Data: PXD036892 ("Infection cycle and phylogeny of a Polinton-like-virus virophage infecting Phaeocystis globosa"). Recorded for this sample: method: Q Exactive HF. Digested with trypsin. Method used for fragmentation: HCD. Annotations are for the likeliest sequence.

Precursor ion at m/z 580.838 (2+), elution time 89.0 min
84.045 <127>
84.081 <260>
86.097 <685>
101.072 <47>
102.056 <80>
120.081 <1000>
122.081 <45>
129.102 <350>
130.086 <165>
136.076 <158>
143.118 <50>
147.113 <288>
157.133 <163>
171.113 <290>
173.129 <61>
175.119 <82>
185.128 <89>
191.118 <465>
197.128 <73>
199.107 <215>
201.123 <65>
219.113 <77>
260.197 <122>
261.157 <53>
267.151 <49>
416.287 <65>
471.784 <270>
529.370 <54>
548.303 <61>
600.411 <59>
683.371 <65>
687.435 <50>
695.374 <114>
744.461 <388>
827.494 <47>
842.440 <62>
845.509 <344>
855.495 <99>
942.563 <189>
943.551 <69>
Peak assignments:
m/z 84.081: immonium K-NH3
m/z 86.097: immonium L/I
m/z 120.081: immonium F
m/z 129.102: y1-H2O
m/z 130.086: y1-NH3
m/z 143.118: LG-CO internal
m/z 147.113: y1
m/z 157.133: AL-CO internal
m/z 171.113: LG internal
m/z 185.128: AL internal
m/z 191.118: a2
m/z 199.107: PT internal
m/z 219.113: b2
m/z 260.197: y2
m/z 416.287: y4
m/z 471.784: y10^2
m/z 529.370: y5
m/z 600.411: y6
m/z 687.435: y7
m/z 744.461: y8
m/z 827.494: y9-H2O
m/z 845.509: y9
m/z 942.563: y10
Candidate peptides: {"AFPTGSALGVLK": "99%"}
Modified residues: none; Calculated mass: 1159.6601 Da; Explained intensity: 81%; Backbone bonds with an ion: 9 of 11; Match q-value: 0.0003; Observed mass: 1159.661 Da